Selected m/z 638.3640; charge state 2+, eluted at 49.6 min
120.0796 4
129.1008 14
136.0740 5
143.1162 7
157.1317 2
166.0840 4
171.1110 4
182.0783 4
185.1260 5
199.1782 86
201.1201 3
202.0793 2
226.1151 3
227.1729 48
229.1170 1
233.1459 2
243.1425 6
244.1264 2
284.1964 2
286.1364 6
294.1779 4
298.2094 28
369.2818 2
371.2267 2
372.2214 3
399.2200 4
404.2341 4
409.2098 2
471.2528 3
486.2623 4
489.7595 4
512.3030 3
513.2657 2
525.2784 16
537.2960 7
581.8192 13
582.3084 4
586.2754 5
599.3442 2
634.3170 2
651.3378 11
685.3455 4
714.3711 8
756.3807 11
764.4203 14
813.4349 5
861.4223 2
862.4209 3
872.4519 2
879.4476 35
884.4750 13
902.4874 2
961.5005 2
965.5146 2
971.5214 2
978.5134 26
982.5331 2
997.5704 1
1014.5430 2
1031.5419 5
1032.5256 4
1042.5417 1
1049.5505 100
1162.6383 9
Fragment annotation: 166.0840 [y1 +F] | 294.1779 [y2 +K] | 537.2960 [y4 +KD] | 651.3378 [y5 +N] | 764.4203 [y6 +I] | 879.4476 [y7 +D] | 978.5134 [y8 +V] | 489.7595 [y8^2] | 1049.5505 [y9 +A] | 525.2784 [y9^2] | 1162.6383 [y10 +I] | 581.8192 [y10^2] | 227.1729 [b2 +II] | 298.2094 [b3 +A] | 512.3030 [b5 +VD] | 634.3170 [y5-NH3] | 862.4209 [y7-NH3] | 1031.5419 [y9-H2O] | 1032.5256 [y9-NH3] | 965.5146 [b9-NH3] | 199.1782 [a2] | 143.1162 [internal AV-CO] | 157.1317 [internal IA-CO] | 171.1110 [internal AV] | 185.1260 [internal IA] | 201.1201 [internal DI-CO] | 229.1170 [internal DI] | 243.1425 [internal NK] | 244.1264 [internal KD] | 286.1364 [internal AVD] | 372.2214 [internal KDK] | 399.2200 [internal IAVD] | 471.2528 [internal DINK] | 486.2623 [internal NKDK] | 120.0796 [Imm-F]
Assignment: IIAVDINKDKF
Assignment confidence: very likely, 90%
Modifications: none | Chemical formula: C59H98N14O17 | Calculated mass: 1274.7234 Da | Precursor mass error: -7.8 ppm | Matched intensity: 81% | Cleavages seen: 9 of 10 | Precursor neutral mass: 1274.713 Da | Residues the ladder does not order: K8-D9

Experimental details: The sample comes from Homo sapiens. Fragmented using HCD.